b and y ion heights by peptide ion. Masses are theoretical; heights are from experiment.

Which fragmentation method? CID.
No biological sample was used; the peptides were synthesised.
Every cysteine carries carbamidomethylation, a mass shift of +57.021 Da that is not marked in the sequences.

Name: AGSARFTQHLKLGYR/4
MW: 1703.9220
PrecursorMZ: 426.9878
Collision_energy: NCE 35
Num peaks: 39
129.066 1 b2
175.119 1 y1
198.106 1 y3++
216.098 1 b3
222.122 1 b5++
254.648 1 y4++
287.135 1 b4
295.656 1 b6++
296.180 1 y7+++
318.695 1 y5++
338.182 1 y2
338.866 1 y8+++
346.180 1 b7++
357.189 1 b10+++
372.549 1 y9+++
375.237 3 y6++
395.204 5 y3
421.572 1 y10+++
437.582 1 b12+++
443.236 1 b5
443.767 3 y7++
456.590 1 b13+++
473.605 2 y11+++
478.738 1 b9++
497.284 13 y12+++
508.288 5 y4
526.295 85 y13+++
535.281 1 b10++
545.302 100 y14+++
558.320 1 y9++
590.305 1 b6
599.328 1 b11++
631.854 1 y10++
636.383 1 y5
691.352 1 b7
749.467 1 y6
819.411 1 b8
886.526 1 y7
956.470 1 b9

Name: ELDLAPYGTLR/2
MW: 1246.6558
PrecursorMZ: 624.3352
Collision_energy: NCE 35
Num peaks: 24
175.119 1 y1
243.134 1 b2
288.203 1 y2
353.698 1 y6++
358.161 4 b3
389.216 1 y7++
389.251 1 y3
445.758 1 y8++
446.272 3 y4
471.245 5 b4
503.272 1 y9++
542.282 34 b5
559.814 1 y10++
609.336 1 y5
639.335 1 b6
706.388 100 y6
777.425 31 y7
802.398 1 b7
859.420 1 b8
890.509 5 y8
960.467 1 b9
1005.536 9 y9
1073.551 1 b10
1118.620 1 y10

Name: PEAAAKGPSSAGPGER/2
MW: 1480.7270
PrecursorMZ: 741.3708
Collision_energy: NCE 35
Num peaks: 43
227.103 3 b2
298.140 14 b3
304.162 1 y2
361.183 1 y3
361.695 1 b8++
369.177 8 b4
380.683 1 y8++
405.211 1 b9++
429.209 1 y9++
440.214 13 b5
448.727 1 b10++
457.720 1 y10++
458.236 3 y4
484.246 1 b11++
512.757 1 b12++
515.257 4 y5
521.767 4 y11++
557.286 4 y12++
561.283 1 b13++
568.309 17 b6
586.294 4 y6
589.794 1 b14++
592.805 3 y13++
625.330 8 b7
628.323 29 y14++
673.326 3 y7
692.844 3 y15++
722.383 1 b8
760.358 1 y8
809.415 1 b9
857.411 27 y9
896.447 5 b10
914.433 100 y10
967.484 3 b11
1024.506 3 b12
1042.528 22 y11
1113.565 11 y12
1121.559 1 b13
1178.580 1 b14
1184.602 4 y13
1255.639 2 y14
1307.623 4 b15
1384.682 1 y15

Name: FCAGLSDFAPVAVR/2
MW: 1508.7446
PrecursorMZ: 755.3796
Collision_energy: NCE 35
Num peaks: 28
274.187 3 y2
308.106 9 b2
345.224 7 y3
379.143 6 b3
380.229 1 y7++
436.165 3 b4
444.293 4 y4
481.259 1 y9++
541.346 66 y5
549.249 20 b5
566.311 1 y11++
601.830 6 y12++
612.383 33 y6
636.281 6 b6
681.845 8 y13++
759.451 18 y7
874.478 35 y8
898.376 12 b8
961.510 100 y9
969.413 29 b9
1066.466 4 b10
1074.594 12 y10
1131.616 33 y11
1165.535 7 b11
1202.653 39 y12
1236.572 4 b12
1335.640 7 b13
1362.683 2 y13

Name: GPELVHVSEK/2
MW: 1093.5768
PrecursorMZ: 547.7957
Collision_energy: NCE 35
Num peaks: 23
155.081 1 b2
276.155 3 y2
284.124 31 b3
300.161 2 y5++
317.171 1 b6++
349.695 1 y6++
363.187 35 y3
397.208 20 b4
406.237 2 y7++
410.222 1 b8++
462.256 56 y4
470.759 5 y8++
474.743 1 b9++
496.277 20 b5
519.285 19 y9++
599.315 100 y5
633.336 24 b6
698.383 94 y6
732.404 38 b7
811.467 53 y7
819.436 10 b8
940.510 22 y8
948.479 17 b9

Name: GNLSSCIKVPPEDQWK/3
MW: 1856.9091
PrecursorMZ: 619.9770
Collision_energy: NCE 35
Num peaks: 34
231.129 1 y3++
285.156 4 b3
333.192 1 y2
353.164 1 y5++
372.188 2 b4
450.217 100 y7++
459.220 5 b5
461.251 3 y3
480.253 9 b9++
499.751 8 y8++
528.779 20 b10++
563.798 13 y9++
576.278 10 y4
577.305 4 b11++
620.340 1 y10++
641.827 4 b12++
699.340 4 b13++
700.356 7 y11++
705.320 2 y5
732.334 7 b7
743.872 25 y12++
763.369 2 b14++
787.388 63 y13++
802.373 15 y6
843.930 36 y14++
856.409 7 b15++
860.429 6 b8
899.426 29 y7
959.498 31 b9
998.494 3 y8
1056.551 1 b10
1126.589 1 y9
1153.603 1 b11
1399.704 1 y11

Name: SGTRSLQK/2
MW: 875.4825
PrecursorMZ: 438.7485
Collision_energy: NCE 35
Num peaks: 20
145.061 1 b2
147.113 20 y1
238.147 1 y4++
245.124 7 b5++
246.108 2 b3
275.171 5 y2
301.666 7 b6++
316.198 2 y5++
365.696 5 b7++
366.722 7 y6++
388.255 14 y3
395.233 19 y7++
402.210 25 b4
475.287 6 y4
489.242 7 b5
602.326 41 b6
631.389 3 y5
730.384 100 b7
732.436 9 y6
789.458 1 y7

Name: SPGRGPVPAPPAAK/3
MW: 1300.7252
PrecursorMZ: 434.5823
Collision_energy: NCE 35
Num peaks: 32
147.113 1 y1
185.092 1 b2
218.150 1 y2
242.114 2 b3
242.150 2 y5++
276.648 1 b6++
277.668 1 y6++
289.187 1 y3
326.182 100 b7++
326.195 100 y7++
374.709 4 b8++
375.729 1 y8++
386.240 1 y4
398.215 1 b4
410.227 12 b9++
452.766 1 y10++
455.236 1 b5
458.754 1 b10++
483.293 10 y5
507.280 1 b11++
530.817 1 y11++
542.799 1 b12++
554.330 3 y6
559.327 4 y12++
578.317 1 b13++
607.854 1 y13++
651.357 49 b7
651.382 49 y7
748.410 1 b8
750.451 1 y8
819.447 1 b9
904.525 1 y10

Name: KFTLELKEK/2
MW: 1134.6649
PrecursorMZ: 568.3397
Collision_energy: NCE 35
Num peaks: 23
245.655 1 b4++
259.171 7 y4++
276.155 24 y2
276.171 24 b2
310.176 1 b5++
366.718 1 b6++
377.218 5 b3
380.234 1 y6++
404.250 7 y3
430.758 3 y7++
430.766 3 b7++
490.302 5 b4
495.287 14 b8++
504.292 43 y8++
517.334 25 y4
619.345 12 b5
646.377 16 y5
732.429 16 b6
759.461 21 y6
860.509 98 y7
860.524 98 b7
989.567 28 b8
1007.577 100 y8

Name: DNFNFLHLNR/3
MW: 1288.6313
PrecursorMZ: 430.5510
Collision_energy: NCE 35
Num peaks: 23
145.085 1 y2++
175.119 1 y1
230.077 22 b2
270.156 15 y4++
289.162 1 y2
326.698 20 y5++
377.146 5 b3
400.232 40 y6++
402.246 13 y3
444.704 1 b7++
457.254 38 y7++
491.188 1 b4
501.246 1 b8++
530.788 100 y8++
539.305 4 y4
558.267 1 b9++
587.809 6 y9++
638.257 1 b5
652.389 1 y5
751.341 1 b6
799.457 1 y6
888.400 1 b7
913.500 1 y7

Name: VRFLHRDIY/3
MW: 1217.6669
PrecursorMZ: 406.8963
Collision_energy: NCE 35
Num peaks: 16
128.592 1 b2++
256.177 3 b2
258.668 1 b4++
283.650 1 y4++
462.762 53 b7++
482.256 1 y7++
516.329 11 b4
519.304 100 b8++
560.307 4 y8++
566.293 15 y4
653.388 2 b5
703.352 8 y5
809.489 1 b6
816.436 1 y6
924.516 1 b7
963.505 1 y7

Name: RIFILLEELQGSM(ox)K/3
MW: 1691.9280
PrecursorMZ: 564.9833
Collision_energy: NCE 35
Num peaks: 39
191.094 1 y3++
209.134 1 b3++
265.676 1 b4++
270.192 1 b2
283.634 5 y5++
294.148 7 y2
322.218 4 b5++
340.176 6 y6++
378.760 15 b6++
381.180 20 y3
404.697 6 y7++
417.261 3 b3
438.202 100 y4
443.281 28 b7++
469.218 13 y8++
507.803 88 b8++
525.760 13 y9++
530.345 18 b4
564.345 1 b9++
582.302 2 y10++
628.374 71 b10++
638.844 1 y11++
643.429 44 b5
656.885 32 b11++
679.344 28 y6
700.401 9 b12++
712.379 1 y12++
756.513 37 b6
768.921 1 y13++
773.919 13 b13++
808.387 22 y7
885.556 21 b7
937.430 14 y8
1014.598 47 b8
1050.514 2 y9
1127.682 4 b9
1163.598 1 y10
1255.741 1 b10
1399.794 1 b12

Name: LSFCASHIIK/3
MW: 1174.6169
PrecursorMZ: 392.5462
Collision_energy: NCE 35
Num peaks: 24
147.113 3 y1
187.144 1 y3++
201.123 9 b2
255.674 1 y4++
260.197 1 y2
299.190 1 y5++
334.708 2 y6++
348.192 1 b3
373.281 2 y3
402.179 1 b7++
414.723 16 y7++
458.721 2 b8++
488.258 100 y8++
508.222 1 b4
510.340 2 y4
515.263 1 b9++
531.774 94 y9++
579.260 1 b5
597.372 3 y5
666.292 1 b6
668.409 7 y6
803.350 1 b7
828.440 2 y7
916.435 1 b8

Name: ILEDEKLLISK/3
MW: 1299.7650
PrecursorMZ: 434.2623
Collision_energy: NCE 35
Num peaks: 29
147.113 1 y1
174.118 1 y3++
227.175 12 b2
230.660 1 y4++
234.145 1 y2
287.202 1 y5++
347.229 3 y3
351.250 1 y6++
356.218 1 b3
364.695 1 b6++
415.771 33 y7++
421.237 1 b7++
460.313 2 y4
471.245 12 b4
473.284 5 y8++
477.779 1 b8++
537.806 100 y9++
573.397 2 y5
577.837 1 b10++
594.348 74 y10++
600.288 1 b5
701.492 1 y6
728.383 1 b6
830.535 1 y7
841.467 1 b7
945.562 1 y8
954.551 1 b8
1067.635 1 b9
1074.604 1 y9